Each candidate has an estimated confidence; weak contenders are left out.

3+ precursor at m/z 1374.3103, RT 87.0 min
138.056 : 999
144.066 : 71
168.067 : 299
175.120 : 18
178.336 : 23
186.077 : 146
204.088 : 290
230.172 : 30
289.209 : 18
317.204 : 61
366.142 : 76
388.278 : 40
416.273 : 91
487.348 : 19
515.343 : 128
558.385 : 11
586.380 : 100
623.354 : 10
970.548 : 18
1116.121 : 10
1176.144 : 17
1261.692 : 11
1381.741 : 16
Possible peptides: unidentified

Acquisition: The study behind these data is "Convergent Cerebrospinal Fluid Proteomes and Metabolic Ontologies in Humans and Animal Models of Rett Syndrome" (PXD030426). The study's record names Homo sapiens and Rattus norvegicus. Proteolytic enzyme: trypsin. Instrument and fragmentation method: Orbitrap Fusion Lumos, HCD.